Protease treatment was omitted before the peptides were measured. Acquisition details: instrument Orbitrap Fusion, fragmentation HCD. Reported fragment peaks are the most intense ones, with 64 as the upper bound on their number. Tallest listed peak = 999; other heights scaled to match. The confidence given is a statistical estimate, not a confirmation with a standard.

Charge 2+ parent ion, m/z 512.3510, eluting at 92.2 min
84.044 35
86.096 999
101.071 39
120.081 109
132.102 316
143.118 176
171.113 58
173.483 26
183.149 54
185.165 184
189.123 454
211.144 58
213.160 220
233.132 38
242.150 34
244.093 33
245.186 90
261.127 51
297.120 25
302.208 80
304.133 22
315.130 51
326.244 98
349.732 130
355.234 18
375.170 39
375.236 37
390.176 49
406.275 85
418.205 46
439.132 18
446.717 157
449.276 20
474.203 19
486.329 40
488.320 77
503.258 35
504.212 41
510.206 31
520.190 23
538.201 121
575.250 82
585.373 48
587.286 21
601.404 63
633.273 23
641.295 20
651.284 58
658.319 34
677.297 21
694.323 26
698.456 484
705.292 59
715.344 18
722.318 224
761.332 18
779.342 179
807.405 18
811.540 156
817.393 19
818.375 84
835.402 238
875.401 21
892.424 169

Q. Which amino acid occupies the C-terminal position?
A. Residue: leucine or isoleucine (L/I).

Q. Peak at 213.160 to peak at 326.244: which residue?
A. With a residue mass of 113.084, leucine or isoleucine (L/I) matches the gap of 113.084.

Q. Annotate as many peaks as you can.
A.
imm L/I 86.096
y6 698.456
y1 132.102
b2 213.160
a2 185.165
y7 811.540
y6^2 349.732
b3 326.244
y7^2 406.275
y4 488.320
y5 601.404
int LP 211.144
int LP-CO 183.149
y3 375.236

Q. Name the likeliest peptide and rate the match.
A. VILPLISRL
Match probability: 98%
Apparently also in the isolation window: M[+15.9949]LNEAFIGL, charge 2, m/z 512.26; its peaks: y2 189.123, b2 261.127, y3 302.208, b3 375.170, y4 449.276, b4 504.212, b5 575.250, b6 722.318, b7 835.402, b8 892.424